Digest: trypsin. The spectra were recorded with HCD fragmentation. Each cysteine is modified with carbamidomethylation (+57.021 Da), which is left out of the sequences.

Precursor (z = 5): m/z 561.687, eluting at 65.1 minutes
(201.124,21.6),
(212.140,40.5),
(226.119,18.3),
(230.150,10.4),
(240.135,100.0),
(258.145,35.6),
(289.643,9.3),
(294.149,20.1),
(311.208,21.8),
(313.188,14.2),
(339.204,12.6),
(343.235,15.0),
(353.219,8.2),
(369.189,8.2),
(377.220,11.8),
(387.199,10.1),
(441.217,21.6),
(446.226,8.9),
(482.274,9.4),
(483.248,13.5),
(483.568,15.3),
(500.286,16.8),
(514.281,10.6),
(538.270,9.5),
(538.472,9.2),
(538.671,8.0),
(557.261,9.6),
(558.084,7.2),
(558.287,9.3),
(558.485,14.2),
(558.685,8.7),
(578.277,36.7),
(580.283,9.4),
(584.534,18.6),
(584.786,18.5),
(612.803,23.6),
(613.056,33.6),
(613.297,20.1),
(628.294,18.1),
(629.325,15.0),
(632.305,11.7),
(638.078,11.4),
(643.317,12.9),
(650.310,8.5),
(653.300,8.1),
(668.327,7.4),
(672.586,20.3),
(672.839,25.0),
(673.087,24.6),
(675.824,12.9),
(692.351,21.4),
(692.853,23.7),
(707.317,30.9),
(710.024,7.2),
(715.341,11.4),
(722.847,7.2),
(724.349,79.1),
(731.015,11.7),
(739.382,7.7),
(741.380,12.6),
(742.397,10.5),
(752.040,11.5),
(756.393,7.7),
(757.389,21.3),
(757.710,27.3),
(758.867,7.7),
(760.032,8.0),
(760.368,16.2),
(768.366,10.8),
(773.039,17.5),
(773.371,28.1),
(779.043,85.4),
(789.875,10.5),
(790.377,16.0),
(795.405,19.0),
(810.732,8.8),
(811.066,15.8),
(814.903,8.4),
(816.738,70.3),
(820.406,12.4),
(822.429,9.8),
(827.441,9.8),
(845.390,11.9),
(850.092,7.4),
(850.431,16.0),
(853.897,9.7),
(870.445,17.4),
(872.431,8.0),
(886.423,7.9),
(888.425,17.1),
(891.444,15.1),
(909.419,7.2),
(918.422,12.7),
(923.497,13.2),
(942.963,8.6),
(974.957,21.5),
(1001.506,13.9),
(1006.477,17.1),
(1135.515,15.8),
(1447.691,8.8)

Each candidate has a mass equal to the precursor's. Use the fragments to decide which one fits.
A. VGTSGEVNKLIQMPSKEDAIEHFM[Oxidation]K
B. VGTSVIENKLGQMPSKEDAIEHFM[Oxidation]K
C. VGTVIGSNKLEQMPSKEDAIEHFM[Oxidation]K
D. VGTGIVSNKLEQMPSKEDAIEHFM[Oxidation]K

Answer: C

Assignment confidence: very strong, 99%
Matched peaks: b3-18 = 240.135 | y20(3+) = 779.043 | y12(2+) = 724.349 | y21(3+) = 816.738 | y4 = 578.277 | b3 = 258.145 | y5 = 707.317 | y12-64(2+) M+1 = 692.853 | y3 = 441.217 | internal TV = 201.124 | y16(2+) = 974.957 | y12-64(2+) = 692.351 | y2 = 294.149 | internal PSKEDA = 628.294 | y8 = 1006.477 | y19(3+) M+1 = 760.368 | y13(2+) M+1 = 790.377 | y9 = 1135.515 | y7 = 891.444 | internal PSK = 313.188 | parent-17(5+) M+1 = 558.485 | y5-64 = 643.317 | y11(2+) = 675.824 | y15(2+) = 918.422 | b4-18 = 339.204 | y6 = 820.406 | y14-17(2+) = 845.390 | y3-64 = 377.220 | y18(3+) = 731.015 | y10(2+) = 632.305 | y12-18(2+) = 715.341 | y4-64 = 514.281 | y13(2+) = 789.875 | a3 = 230.150 | internal GSNK = 387.199 | y7-64 = 827.441 | y14(2+) = 853.897 | internal PSKED = 557.261 | parent-17(5+) = 558.287 | y4(2+) = 289.643 | y7(2+) = 446.226 | y12 = 1447.691 | parent-17(5+) M+2 = 558.685 | y16-64(2+) = 942.963 | y16(3+) = 650.310 | y19(3+) = 760.032 | y15-64(2+) = 886.423 | parent-18(5+) = 558.084 | y15-18(2+) = 909.419